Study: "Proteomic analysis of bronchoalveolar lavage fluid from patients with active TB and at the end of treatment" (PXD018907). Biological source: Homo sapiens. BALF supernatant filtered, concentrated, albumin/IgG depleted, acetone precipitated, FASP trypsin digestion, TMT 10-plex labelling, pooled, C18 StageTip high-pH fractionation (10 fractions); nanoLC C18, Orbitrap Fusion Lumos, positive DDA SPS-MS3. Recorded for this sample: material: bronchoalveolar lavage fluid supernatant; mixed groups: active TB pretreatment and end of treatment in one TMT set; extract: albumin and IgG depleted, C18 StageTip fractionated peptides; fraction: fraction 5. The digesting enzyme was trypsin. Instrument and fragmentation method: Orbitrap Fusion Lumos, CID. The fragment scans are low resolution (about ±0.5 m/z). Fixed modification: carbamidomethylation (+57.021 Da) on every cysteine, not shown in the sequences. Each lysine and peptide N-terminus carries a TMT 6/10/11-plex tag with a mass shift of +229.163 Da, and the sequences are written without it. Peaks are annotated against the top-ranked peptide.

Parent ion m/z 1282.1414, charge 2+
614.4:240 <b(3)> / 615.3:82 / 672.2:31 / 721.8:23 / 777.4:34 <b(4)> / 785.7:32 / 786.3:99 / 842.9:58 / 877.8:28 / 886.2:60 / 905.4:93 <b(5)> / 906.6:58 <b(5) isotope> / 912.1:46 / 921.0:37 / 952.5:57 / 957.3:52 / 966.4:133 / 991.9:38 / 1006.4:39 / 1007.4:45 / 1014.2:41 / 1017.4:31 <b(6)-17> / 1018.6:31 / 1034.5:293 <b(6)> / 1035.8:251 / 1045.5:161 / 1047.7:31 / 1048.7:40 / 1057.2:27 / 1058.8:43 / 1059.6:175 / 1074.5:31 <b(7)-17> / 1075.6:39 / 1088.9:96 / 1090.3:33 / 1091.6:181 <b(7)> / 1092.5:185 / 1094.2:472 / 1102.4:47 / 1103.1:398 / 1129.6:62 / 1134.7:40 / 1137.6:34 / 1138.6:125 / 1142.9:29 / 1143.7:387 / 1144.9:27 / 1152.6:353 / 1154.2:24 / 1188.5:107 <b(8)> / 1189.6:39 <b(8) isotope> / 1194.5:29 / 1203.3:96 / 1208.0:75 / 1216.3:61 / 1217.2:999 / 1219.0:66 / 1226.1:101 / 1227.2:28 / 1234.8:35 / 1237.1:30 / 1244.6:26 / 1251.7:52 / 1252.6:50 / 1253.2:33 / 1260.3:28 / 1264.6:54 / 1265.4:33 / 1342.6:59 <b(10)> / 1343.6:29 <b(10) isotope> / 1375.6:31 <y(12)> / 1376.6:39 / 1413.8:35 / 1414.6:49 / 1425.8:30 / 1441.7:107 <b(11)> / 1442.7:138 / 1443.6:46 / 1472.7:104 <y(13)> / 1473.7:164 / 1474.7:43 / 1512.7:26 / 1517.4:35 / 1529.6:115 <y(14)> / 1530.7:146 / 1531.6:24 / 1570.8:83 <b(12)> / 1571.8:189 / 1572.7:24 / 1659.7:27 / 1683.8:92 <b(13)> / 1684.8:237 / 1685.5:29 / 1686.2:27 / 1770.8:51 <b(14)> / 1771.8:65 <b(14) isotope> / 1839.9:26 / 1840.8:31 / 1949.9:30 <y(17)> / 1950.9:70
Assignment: RLDYQEGPPGVEISCWSVEL
Confidence in the match: almost certain, 99%
PTMs: only the fixed ones | Chemical formula: C111[13C]4H176N27[15N]O36S | Theoretical neutral mass: 2562.2627 Da | Precursor error: +2.2 ppm | Share of listed intensity explained: 21% | Bond coverage: 11 of 19 | Measured neutral mass: 2562.268 Da | Residues whose order the peaks leave open: R1-D3, P9-G10, C15-L20